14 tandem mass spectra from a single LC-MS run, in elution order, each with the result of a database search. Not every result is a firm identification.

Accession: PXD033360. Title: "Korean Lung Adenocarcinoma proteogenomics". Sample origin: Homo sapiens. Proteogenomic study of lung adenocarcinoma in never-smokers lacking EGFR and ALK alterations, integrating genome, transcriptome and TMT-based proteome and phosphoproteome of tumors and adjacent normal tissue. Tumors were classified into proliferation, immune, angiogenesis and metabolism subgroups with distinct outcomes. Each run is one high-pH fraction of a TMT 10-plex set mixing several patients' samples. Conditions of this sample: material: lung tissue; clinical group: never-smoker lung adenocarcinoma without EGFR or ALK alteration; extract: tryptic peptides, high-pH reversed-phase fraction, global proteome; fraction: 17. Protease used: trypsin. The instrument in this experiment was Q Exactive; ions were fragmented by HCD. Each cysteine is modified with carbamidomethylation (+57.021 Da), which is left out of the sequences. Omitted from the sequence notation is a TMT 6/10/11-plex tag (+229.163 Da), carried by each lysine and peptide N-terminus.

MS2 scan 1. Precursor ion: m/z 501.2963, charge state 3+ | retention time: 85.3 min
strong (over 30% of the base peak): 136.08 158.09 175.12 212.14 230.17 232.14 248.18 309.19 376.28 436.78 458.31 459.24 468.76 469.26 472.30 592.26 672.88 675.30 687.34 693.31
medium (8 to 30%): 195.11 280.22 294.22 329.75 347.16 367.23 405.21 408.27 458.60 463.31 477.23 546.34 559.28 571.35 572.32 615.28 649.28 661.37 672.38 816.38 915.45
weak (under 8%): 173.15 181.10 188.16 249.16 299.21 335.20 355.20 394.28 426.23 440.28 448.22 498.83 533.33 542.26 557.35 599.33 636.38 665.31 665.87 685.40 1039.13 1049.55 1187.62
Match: KVEGAPTQ[+0.9840]GR 0.98
Interpreted peaks: 158.09 -> y1-NH3; 175.12 -> y1; 181.10 -> y3++; 230.17 -> cleaved tag; 232.14 -> y2; 294.22 -> b1++; 408.27 -> b3++; 436.78 -> b4++; 472.30 -> b5++; 542.26 -> y5-NH3; 559.28 -> y5; 571.35 -> b7++; 687.34 -> y7; 816.38 -> y8; 915.45 -> y9

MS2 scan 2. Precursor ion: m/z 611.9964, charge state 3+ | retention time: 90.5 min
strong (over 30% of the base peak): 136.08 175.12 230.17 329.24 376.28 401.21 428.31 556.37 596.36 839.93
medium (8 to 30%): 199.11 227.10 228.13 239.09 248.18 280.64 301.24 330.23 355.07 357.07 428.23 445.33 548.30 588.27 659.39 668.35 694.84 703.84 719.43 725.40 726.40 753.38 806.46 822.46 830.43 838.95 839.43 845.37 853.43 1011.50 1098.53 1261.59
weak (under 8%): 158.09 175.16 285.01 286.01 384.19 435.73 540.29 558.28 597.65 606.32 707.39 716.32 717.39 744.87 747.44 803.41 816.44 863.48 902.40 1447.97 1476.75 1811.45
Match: VVQYSGTGQQRPER 0.99
Interpreted peaks: 136.08 -> imm(Y); 158.09 -> y1-NH3; 175.12 -> y1; 199.11 -> int PE-CO; 227.10 -> int PE; 228.13 -> int VQ; 230.17 -> cleaved tag; 301.24 -> a1; 329.24 -> b1; 384.19 -> y3-NH3; 401.21 -> y3; 428.31 -> b2; 435.73 -> y7++; 540.29 -> y4-NH3; 556.37 -> b3; 558.28 -> y10++; 606.32 -> precursor-NH3+++; 668.35 -> y5-NH3; 694.84 -> y12-H2O++; 703.84 -> y12++; 717.39 -> b11++; 719.43 -> b4; 753.38 -> y13++; 806.46 -> b5; 830.43 -> b13++; 853.43 -> y7-NH3; 863.48 -> b6; 1011.50 -> y9-NH3; 1098.53 -> y10-NH3; 1261.59 -> y11-NH3

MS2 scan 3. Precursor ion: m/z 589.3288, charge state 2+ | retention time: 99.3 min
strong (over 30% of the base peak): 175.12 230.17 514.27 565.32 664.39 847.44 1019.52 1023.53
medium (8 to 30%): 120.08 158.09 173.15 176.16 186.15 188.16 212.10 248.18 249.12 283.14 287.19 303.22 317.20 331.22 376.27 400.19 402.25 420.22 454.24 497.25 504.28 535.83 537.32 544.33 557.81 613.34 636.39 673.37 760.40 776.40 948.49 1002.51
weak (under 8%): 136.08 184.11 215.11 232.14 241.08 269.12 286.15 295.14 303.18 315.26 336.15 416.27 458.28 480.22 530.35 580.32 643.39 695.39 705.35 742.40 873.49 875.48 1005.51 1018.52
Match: TAYVPNAGR 0.99
Interpreted peaks: 136.08 -> imm(Y); 158.09 -> y1-NH3; 175.12 -> y1; 184.11 -> int PN-CO; 212.10 -> int PN; 215.11 -> y2-NH3; 230.17 -> cleaved tag; 232.14 -> y2; 283.14 -> int PNA; 286.15 -> y3-NH3; 303.18 -> y3; 303.22 -> a1; 331.22 -> b1; 400.19 -> y4-NH3; 402.25 -> b2; 497.25 -> y5-NH3; 514.27 -> y5; 537.32 -> a3; 565.32 -> b3; 580.32 -> precursor-H2O++; 613.34 -> y6; 636.39 -> a4; 664.39 -> b4; 776.40 -> y7; 847.44 -> y8; 875.48 -> b6

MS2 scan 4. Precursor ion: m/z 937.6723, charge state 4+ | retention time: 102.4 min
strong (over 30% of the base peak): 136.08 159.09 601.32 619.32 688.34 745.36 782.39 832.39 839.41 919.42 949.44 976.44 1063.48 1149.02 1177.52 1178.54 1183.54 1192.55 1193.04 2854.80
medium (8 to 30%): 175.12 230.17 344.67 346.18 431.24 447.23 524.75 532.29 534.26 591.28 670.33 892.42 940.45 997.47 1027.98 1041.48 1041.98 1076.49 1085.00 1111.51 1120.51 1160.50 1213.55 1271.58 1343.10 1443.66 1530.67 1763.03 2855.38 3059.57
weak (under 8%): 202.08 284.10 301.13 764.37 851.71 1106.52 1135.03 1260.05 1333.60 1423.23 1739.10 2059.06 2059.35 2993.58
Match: GGSTSYGTGSETESPRNPSSAGSWNSGSSGPGSTGNR selected as M+1 0.98
Interpreted peaks: 136.08 -> imm(Y); 159.09 -> imm(W); 175.12 -> y1; 202.08 -> int NS; 230.17 -> cleaved tag; 301.13 -> int WN; 344.67 -> y7++; 346.18 -> y3; 431.24 -> b3; 447.23 -> y4; 532.29 -> b4; 534.26 -> y5; 591.28 -> y6; 601.32 -> b5-H2O; 619.32 -> b5; 670.33 -> y7-H2O; 688.34 -> y7; 745.36 -> y8; 764.37 -> b6-H2O; 782.39 -> b6; 832.39 -> y9; 839.41 -> b7; 892.42 -> b16++; 919.42 -> y10; 940.45 -> b8; 949.44 -> b17++; 976.44 -> y11; 997.47 -> b9; 1041.48 -> b19++; 1041.98 -> b19++ iso1; 1063.48 -> y12; 1085.00 -> b20++; 1111.51 -> b21-H2O++; 1120.51 -> b21++; 1149.02 -> b22++; 1160.50 -> y13-NH3; 1177.52 -> y13; 1183.54 -> b23-H2O++; 1213.55 -> b11; 1333.60 -> b25-H2O++; 1530.67 -> b14

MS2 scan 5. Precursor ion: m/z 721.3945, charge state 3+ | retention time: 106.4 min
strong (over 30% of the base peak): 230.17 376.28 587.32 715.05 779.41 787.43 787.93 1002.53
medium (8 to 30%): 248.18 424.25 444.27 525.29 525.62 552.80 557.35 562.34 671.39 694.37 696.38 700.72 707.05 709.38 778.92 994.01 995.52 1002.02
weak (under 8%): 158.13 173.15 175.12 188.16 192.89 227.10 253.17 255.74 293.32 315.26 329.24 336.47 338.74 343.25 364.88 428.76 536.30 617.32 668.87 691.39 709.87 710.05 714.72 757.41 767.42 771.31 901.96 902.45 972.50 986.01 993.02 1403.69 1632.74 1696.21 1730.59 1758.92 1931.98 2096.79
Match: IEDIRAEQEREGEK selected as M+2 0.99
Interpreted peaks: 230.17 -> cleaved tag; 315.26 -> a1; 343.25 -> b1; 376.28 -> y1; 424.25 -> y5++; 428.76 -> b5++; 525.29 -> y11+++; 525.62 -> y11+++ iso1; 552.80 -> y7++; 562.34 -> y3; 587.32 -> b3; 617.32 -> y8++; 691.39 -> y4; 714.72 -> precursor-H2O+++; 715.05 -> precursor-NH3+++; 778.92 -> y11-NH3++; 779.41 -> y11-NH3++ iso1; 787.43 -> y11++; 787.93 -> y11++ iso1

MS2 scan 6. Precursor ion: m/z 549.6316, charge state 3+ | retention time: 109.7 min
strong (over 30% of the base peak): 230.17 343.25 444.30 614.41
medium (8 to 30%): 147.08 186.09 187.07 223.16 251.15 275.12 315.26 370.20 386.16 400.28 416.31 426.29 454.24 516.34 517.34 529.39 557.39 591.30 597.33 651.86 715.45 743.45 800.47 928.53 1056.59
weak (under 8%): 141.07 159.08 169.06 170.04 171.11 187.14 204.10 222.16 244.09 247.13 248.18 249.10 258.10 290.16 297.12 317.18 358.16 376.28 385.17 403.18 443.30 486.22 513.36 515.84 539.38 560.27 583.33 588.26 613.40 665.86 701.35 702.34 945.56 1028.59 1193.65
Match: LTIGEGQQHHLGGA 0.99
Interpreted peaks: 147.08 -> y2; 159.08 -> int GE-CO; 169.06 -> int GE-H2O; 171.11 -> int IG; 186.09 -> y3-H2O; 187.07 -> int GE; 204.10 -> y3; 223.16 -> int HL-CO; 230.17 -> cleaved tag; 244.09 -> int GEG; 247.13 -> int HH-CO; 251.15 -> int HL; 275.12 -> int HH; 315.26 -> a1; 317.18 -> y4; 343.25 -> b1; 403.18 -> int QHH; 416.31 -> a2; 426.29 -> b2-H2O; 444.30 -> b2; 454.24 -> y5; 529.39 -> a3; 539.38 -> b3-H2O; 557.39 -> b3; 591.30 -> y6; 597.33 -> b9++; 614.41 -> b4; 665.86 -> b10++; 702.34 -> y7-NH3; 715.45 -> a5; 743.45 -> b5; 800.47 -> b6; 928.53 -> b7; 1028.59 -> a8; 1056.59 -> b8; 1193.65 -> b9

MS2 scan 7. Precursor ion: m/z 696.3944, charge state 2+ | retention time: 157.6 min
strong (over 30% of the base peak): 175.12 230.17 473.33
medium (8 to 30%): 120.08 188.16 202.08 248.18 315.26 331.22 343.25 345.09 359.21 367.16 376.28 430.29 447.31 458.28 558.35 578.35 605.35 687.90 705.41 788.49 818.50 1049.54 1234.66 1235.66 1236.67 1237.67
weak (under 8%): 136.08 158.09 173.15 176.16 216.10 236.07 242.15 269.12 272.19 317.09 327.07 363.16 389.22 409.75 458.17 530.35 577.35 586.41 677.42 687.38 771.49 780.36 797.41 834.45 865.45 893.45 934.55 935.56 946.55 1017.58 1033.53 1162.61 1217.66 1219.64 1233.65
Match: ISQFLQAAER 0.99
Interpreted peaks: 120.08 -> imm(F); 158.09 -> y1-NH3; 175.12 -> y1; 230.17 -> cleaved tag; 315.26 -> a1; 343.25 -> b1; 363.16 -> int SQF; 389.22 -> int QFL; 430.29 -> b2; 530.35 -> a3; 558.35 -> b3; 677.42 -> a4; 687.38 -> y6; 705.41 -> b4; 818.50 -> b5; 834.45 -> y7; 1049.54 -> y9

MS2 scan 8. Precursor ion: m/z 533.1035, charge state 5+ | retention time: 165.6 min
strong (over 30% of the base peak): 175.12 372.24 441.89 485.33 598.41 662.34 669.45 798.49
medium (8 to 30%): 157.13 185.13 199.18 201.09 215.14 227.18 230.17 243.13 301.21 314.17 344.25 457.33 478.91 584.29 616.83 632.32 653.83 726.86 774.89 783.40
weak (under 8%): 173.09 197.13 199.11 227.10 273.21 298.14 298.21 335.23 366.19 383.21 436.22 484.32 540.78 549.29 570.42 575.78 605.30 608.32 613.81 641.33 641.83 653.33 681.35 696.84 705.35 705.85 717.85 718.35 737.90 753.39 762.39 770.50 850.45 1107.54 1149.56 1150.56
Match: AALLAELALLEPEALREHCRR selected as M+1 0.99
Interpreted peaks: 157.13 -> int AL-CO; 173.09 -> int AE-CO; 175.12 -> y1; 185.13 -> int AL; 199.11 -> int EP-CO; 199.18 -> int LL-CO; 201.09 -> int AE; 215.14 -> int EL-CO; 227.10 -> int EP; 227.18 -> int LL; 230.17 -> cleaved tag; 243.13 -> int EL; 273.21 -> a1; 298.14 -> int PEA; 298.21 -> int ALL; 301.21 -> b1; 314.17 -> int LAE; 344.25 -> a2; 372.24 -> b2; 441.89 -> y10+++; 457.33 -> a3; 485.33 -> b3; 540.78 -> y8-NH3++; 549.29 -> y8++; 570.42 -> a4; 598.41 -> b4; 605.30 -> y9-NH3++; 613.81 -> y9++; 653.33 -> y10-H2O++; 653.83 -> y10-NH3++; 662.34 -> y10++; 669.45 -> b5; 717.85 -> y11-H2O++; 718.35 -> y11-NH3++; 726.86 -> y11++; 770.50 -> a6; 774.89 -> y12-NH3++; 783.40 -> y12++; 798.49 -> b6

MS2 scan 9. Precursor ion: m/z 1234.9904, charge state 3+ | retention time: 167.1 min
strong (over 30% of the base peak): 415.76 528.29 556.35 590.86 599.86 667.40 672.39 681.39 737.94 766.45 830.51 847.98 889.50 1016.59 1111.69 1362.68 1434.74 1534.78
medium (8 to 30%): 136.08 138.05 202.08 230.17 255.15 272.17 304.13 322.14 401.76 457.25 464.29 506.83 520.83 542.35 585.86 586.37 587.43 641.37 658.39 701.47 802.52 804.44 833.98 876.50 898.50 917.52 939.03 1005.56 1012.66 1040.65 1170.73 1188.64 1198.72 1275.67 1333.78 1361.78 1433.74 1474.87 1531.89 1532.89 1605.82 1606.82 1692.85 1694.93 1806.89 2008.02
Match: KNEPLASYLGYTVNSATASSGDVLYIAGQPR selected as M+2 0.85; else KNEPLASYLGYTVN[+0.9840]SATASSGDVLYIAGQPR selected as M+1 0.10
A deamidated peptide is hard to tell from a heavier isotope of the unmodified one.
Interpreted peaks (first sequence): 136.08 -> imm(Y); 202.08 -> int NS; 230.17 -> cleaved tag; 255.15 -> y2-NH3; 272.17 -> y2; 304.13 -> int ASY-H2O; 322.14 -> int ASY; 415.76 -> b3++; 457.25 -> y4; 464.29 -> b4++; 520.83 -> b5++; 528.29 -> y5; 556.35 -> b6++; 587.43 -> b1; 590.86 -> b7-H2O++; 599.86 -> b7++; 641.37 -> y6; 672.39 -> b8-H2O++; 681.39 -> b8++; 701.47 -> b2; 737.94 -> b9++; 766.45 -> b10++; 802.52 -> a3; 804.44 -> y7; 830.51 -> b3; 847.98 -> b11++; 889.50 -> b12-H2O++; 898.50 -> b12++; 917.52 -> y8; 939.03 -> b13-H2O++; 1012.66 -> a5; 1016.59 -> y9; 1040.65 -> b5; 1111.69 -> b6; 1170.73 -> a7; 1188.64 -> y11; 1198.72 -> b7; 1275.67 -> y12; 1333.78 -> a8; 1361.78 -> b8; 1433.74 -> y14; 1434.74 -> y14 iso1; 1474.87 -> b9; 1531.89 -> b10; 1532.89 -> b10 iso1; 1534.78 -> y15; 1605.82 -> y16; 1606.82 -> y16 iso1; 1692.85 -> y17; 1806.89 -> y18

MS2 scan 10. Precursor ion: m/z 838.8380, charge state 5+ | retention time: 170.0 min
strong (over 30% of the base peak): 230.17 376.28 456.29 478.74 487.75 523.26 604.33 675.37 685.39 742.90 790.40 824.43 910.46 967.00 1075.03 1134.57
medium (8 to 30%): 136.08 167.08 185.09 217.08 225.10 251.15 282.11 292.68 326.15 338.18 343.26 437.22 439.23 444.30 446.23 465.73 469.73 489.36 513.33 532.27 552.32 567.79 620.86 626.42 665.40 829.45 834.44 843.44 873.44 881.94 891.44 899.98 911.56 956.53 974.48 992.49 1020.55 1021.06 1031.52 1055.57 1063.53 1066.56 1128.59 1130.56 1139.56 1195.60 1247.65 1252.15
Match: LTCADTTAALLTSHLLQSEIGDYDETLDREHLK selected as M+2 0.99
Interpreted peaks: 136.08 -> imm(Y); 217.08 -> int DT; 225.10 -> int SH; 230.17 -> cleaved tag; 251.15 -> int HL; 326.15 -> int TSH; 338.18 -> int SHL; 343.26 -> b1; 376.28 -> y1; 439.23 -> int LTSH; 444.30 -> b2; 456.29 -> y5++; 489.36 -> y2; 604.33 -> b3; 620.86 -> y8++; 626.42 -> y3; 675.37 -> b4; 685.39 -> y9++; 742.90 -> y10++; 790.40 -> b5; 824.43 -> y11++; 834.44 -> b14-H2O++; 843.44 -> b14++; 873.44 -> b6-H2O; 881.94 -> y12++; 891.44 -> b6; 899.98 -> b15++; 910.46 -> y13++; 911.56 -> y5; 956.53 -> b16++; 967.00 -> y14++; 974.48 -> b7-H2O; 992.49 -> b7; 1020.55 -> b17++; 1021.06 -> b17++ iso1; 1031.52 -> y15++; 1063.53 -> b8; 1075.03 -> y16++; 1128.59 -> b19++; 1130.56 -> y17-NH3++; 1134.57 -> b9; 1195.60 -> y18++; 1247.65 -> b10; 1252.15 -> y19++

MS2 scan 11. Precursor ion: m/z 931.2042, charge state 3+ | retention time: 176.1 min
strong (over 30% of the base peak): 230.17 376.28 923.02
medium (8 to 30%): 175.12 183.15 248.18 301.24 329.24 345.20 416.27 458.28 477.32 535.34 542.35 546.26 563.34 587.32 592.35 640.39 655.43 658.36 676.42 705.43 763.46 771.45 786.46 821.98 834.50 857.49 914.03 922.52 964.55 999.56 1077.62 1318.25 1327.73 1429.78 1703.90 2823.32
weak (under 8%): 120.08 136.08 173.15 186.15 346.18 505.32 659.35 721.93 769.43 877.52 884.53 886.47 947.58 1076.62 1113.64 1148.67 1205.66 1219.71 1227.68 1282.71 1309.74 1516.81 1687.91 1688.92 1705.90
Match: DLEALLNSKEAALSTALSEK selected as M+1 0.99
Interpreted peaks: 230.17 -> cleaved tag; 345.20 -> b1; 376.28 -> y1; 458.28 -> b2; 505.32 -> y2; 587.32 -> b3; 592.35 -> y3; 658.36 -> b4; 705.43 -> y4; 721.93 -> b9++; 771.45 -> b5; 786.46 -> b10++; 821.98 -> b11++; 857.49 -> b12++; 877.52 -> y6; 884.53 -> b6; 914.03 -> b13++; 964.55 -> y7; 999.56 -> b15-NH3++; 1148.67 -> y9; 1219.71 -> y10

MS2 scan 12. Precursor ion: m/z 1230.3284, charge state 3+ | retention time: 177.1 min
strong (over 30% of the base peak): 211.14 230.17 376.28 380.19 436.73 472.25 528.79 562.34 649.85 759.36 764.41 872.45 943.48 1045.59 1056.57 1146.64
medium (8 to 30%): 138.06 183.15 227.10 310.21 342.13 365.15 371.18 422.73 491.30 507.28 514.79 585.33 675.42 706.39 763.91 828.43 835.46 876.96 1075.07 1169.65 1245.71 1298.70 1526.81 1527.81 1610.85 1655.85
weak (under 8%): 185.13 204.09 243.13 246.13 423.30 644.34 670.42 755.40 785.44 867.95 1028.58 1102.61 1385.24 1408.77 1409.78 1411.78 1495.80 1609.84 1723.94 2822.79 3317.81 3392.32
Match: YNHDIALLELDEPLVLNSYVTPICIADK selected as M+2 0.60; else YNHDIALLELDEPLVLN[+0.9840]SYVTPICIADK selected as M+1 0.35
A deamidated peptide is hard to tell from a heavier isotope of the unmodified one.
Interpreted peaks (first sequence): 183.15 -> int PL-CO; 185.13 -> int IA; 211.14 -> int PL; 227.10 -> int EP; 230.17 -> cleaved tag; 243.13 -> int LE; 310.21 -> int PLV; 342.13 -> int DEP; 365.15 -> int NSY; 371.18 -> int PIC; 376.28 -> y1; 380.19 -> b4++; 423.30 -> int PLVL; 436.73 -> b5++; 472.25 -> b6++; 491.30 -> y2; 507.28 -> b2; 514.79 -> y7-NH3++; 528.79 -> b7++; 562.34 -> y3; 585.33 -> b8++; 644.34 -> b3; 649.85 -> b9++; 675.42 -> y4; 706.39 -> b10++; 759.36 -> b4; 763.91 -> b11++; 764.41 -> b11++ iso1; 828.43 -> b12++; 835.46 -> y5; 867.95 -> b13-H2O++; 872.45 -> b5; 876.96 -> b13++; 943.48 -> b6; 1028.58 -> a7; 1045.59 -> y7; 1056.57 -> b7; 1146.64 -> y8; 1169.65 -> b8; 1245.71 -> y9; 1298.70 -> b9; 1408.77 -> y10; 1409.78 -> y10 iso1; 1411.78 -> b10; 1495.80 -> y11; 1526.81 -> b11; 1527.81 -> b11 iso1; 1609.84 -> y12; 1610.85 -> y12 iso1; 1655.85 -> b12

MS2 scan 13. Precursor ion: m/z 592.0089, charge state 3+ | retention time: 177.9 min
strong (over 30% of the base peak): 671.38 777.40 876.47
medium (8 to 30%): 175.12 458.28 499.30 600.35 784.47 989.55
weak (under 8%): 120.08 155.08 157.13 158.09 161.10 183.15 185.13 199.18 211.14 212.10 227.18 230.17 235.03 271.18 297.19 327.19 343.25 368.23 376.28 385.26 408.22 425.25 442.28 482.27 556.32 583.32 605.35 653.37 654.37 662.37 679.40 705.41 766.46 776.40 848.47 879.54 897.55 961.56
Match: LDFGDVLLATGGPLR selected as M+1 0.99
Interpreted peaks: 120.08 -> imm(F); 155.08 -> int GP; 157.13 -> int LA-CO; 158.09 -> y1-NH3; 175.12 -> y1; 183.15 -> int PL-CO; 185.13 -> int LA; 199.18 -> int LL-CO; 211.14 -> int PL; 212.10 -> int GGP; 227.18 -> int LL; 230.17 -> cleaved tag; 271.18 -> y2-NH3; 327.19 -> y7-H2O++; 343.25 -> b1; 368.23 -> y3-NH3; 385.26 -> y3; 425.25 -> y4-NH3; 442.28 -> y4; 458.28 -> b2; 482.27 -> y5-NH3; 499.30 -> y5; 583.32 -> y6-NH3; 600.35 -> y6; 605.35 -> b3; 653.37 -> y7-H2O; 662.37 -> b4; 671.38 -> y7; 766.46 -> y8-H2O; 777.40 -> b5; 784.47 -> y8; 848.47 -> a6; 876.47 -> b6; 879.54 -> y9-H2O; 897.55 -> y9; 961.56 -> a7; 989.55 -> b7

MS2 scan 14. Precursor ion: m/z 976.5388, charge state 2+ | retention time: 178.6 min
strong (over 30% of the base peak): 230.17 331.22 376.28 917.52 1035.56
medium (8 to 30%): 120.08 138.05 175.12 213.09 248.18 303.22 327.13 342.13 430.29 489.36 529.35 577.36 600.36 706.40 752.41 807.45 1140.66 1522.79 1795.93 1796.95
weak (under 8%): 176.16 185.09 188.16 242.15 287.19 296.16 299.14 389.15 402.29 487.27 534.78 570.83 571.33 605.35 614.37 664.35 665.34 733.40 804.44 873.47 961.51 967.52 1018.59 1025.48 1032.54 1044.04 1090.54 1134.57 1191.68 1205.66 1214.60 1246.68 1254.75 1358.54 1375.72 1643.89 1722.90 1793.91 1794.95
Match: TVFETLDIGW[+31.9898]QLLR 0.90
Interpreted peaks: 120.08 -> imm(F); 175.12 -> y1; 230.17 -> cleaved tag; 242.15 -> int QL; 303.22 -> a1; 331.22 -> b1; 402.29 -> a2; 430.29 -> b2; 529.35 -> y4; 577.36 -> b3; 706.40 -> b4; 804.44 -> y6; 807.45 -> b5; 917.52 -> y7; 1032.54 -> y8; 1035.56 -> b7; 1205.66 -> b9; 1246.68 -> y10; 1375.72 -> y11; 1522.79 -> y12